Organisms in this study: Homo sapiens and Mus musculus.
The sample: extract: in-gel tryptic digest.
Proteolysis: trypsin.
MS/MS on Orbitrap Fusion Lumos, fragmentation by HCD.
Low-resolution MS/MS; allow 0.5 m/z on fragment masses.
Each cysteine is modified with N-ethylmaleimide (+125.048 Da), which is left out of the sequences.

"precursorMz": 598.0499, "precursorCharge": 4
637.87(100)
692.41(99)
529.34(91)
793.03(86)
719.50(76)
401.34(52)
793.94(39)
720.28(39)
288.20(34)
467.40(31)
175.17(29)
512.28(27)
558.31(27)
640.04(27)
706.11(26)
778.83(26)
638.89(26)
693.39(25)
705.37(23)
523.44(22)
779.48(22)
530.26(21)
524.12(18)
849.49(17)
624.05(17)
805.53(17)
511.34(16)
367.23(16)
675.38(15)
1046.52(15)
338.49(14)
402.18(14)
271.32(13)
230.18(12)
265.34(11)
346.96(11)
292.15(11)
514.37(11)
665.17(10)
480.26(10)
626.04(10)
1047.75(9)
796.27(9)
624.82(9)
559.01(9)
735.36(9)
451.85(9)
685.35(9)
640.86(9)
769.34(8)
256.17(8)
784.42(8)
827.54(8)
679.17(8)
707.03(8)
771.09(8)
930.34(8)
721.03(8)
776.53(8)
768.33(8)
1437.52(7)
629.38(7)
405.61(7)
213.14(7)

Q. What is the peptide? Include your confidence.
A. TQHLSNDHICYFLYQILR
Confidence: almost certain, 99%
Lower-ranked matches: none

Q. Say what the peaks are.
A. 175.17 = y1 | 213.14 = b2-NH3 | 230.18 = b2 | 265.34 = y4 2+ | 288.20 = y2 | 346.96 = y5 2+ | 367.23 = b3 | 401.34 = y3 | 402.18 = y3 iso1 | 467.40 = b8 2+ | 480.26 = b4 | 511.34 = y4-H2O | 512.28 = y4-NH3 | 524.12 = b9 2+ | 529.34 = y4 | 530.26 = y4 iso1 | 558.31 = y8 2+ | 637.87 = b10 2+ | 675.38 = y5-NH3 or y15 3+ | 692.41 = y5 | 693.39 = y5 iso1 | 719.50 = b11 2+ | 768.33 = a7 | 793.03 = b12 2+ | 796.27 = b7 | 805.53 = y6 | 849.49 = b13 2+ | 1046.52 = b9 | 1437.52 = b11

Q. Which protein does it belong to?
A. Mitogen-activated protein kinase 1 (MAPK1, P28482, Homo sapiens), residues 118 to 135; the same sequence is also encoded elsewhere (other genes: 2).